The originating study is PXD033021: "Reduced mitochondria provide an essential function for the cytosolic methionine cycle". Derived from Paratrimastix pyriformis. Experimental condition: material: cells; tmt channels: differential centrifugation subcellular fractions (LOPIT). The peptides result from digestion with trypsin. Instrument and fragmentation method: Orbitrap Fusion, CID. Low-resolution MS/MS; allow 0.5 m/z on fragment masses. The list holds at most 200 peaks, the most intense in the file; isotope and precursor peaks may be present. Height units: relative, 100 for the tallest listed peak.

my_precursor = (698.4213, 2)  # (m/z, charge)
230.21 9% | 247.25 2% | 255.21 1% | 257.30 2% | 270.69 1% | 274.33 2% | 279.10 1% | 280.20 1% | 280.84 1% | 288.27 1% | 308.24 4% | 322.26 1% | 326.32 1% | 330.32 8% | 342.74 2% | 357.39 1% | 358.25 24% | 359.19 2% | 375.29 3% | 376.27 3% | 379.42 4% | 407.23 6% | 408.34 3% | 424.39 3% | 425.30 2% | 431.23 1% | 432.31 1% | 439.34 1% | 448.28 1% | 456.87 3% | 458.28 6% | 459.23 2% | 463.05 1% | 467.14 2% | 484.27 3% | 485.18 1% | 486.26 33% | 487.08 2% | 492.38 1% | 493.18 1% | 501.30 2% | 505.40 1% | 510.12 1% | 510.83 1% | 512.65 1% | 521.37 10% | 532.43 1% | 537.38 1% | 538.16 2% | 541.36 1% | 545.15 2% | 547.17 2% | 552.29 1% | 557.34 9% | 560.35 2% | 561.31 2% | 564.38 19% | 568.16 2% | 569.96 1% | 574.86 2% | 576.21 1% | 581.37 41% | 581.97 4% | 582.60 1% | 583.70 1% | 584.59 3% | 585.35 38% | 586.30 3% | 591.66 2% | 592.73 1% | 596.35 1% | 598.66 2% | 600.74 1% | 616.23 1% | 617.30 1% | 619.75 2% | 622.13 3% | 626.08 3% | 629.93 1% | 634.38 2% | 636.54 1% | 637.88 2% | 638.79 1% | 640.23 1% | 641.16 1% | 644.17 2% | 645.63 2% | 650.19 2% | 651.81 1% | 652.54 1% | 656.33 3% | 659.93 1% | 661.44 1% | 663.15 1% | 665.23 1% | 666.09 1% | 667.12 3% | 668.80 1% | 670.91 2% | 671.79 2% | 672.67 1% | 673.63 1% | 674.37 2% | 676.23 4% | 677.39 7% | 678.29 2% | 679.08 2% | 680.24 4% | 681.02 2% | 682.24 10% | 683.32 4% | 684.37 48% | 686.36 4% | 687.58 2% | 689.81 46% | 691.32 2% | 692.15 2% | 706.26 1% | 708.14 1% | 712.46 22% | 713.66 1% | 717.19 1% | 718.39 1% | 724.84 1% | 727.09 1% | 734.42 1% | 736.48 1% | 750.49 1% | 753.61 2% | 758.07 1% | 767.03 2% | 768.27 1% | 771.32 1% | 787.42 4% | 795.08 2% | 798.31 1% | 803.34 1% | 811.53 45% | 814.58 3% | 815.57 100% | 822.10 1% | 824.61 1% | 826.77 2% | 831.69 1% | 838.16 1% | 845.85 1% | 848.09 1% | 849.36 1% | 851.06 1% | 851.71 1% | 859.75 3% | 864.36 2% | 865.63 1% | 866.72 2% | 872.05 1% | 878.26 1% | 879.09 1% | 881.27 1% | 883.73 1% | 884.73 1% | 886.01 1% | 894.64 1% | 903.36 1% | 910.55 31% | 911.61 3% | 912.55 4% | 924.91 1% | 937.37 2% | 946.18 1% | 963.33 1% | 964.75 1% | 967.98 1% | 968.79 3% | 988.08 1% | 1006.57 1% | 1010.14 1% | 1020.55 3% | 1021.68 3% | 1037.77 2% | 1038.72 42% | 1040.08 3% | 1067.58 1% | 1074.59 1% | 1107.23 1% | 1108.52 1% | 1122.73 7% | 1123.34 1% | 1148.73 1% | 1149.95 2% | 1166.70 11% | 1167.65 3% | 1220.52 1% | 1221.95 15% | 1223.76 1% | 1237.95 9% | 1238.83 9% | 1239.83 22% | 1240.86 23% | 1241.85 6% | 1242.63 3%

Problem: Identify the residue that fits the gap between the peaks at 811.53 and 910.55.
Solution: Difference 99.02, in line with valine (V) (residue mass 99.07).

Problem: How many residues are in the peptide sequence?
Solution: Peptide length = 10 residues.

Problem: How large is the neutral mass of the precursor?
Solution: Multiplying (m/z − 1.00728) by 2 gives a neutral mass of 1394.828 Da.

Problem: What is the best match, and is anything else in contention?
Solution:
1. [TMT6plex]-QQVVMPPLVR, probability 99%

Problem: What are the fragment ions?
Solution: 274.33 y2, 330.32 a1, 358.25 b1, 359.19 b1 13C, 458.28 a2, 484.27 y4, 485.18 y4 13C, 486.26 b2, 487.08 b2 13C, 557.34 a3, 564.38 y5-NH3, 581.37 y5, 585.35 b3, 586.30 b3 13C, 684.37 b4, 689.81 precursor-H2O++, 712.46 y6, 811.53 y7, 815.57 b5, 910.55 y8, 911.61 y8 13C, 912.55 b6, 1038.72 y9, 1122.73 b8, 1221.95 b9

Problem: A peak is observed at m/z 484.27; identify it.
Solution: The ion observed at m/z 484.27 is y4. It represents the last 4 residues (PLVR), charge 1+.

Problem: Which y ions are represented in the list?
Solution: y2, y4, y5, y6, y7, y8 and y9.

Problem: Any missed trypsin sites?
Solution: No, none.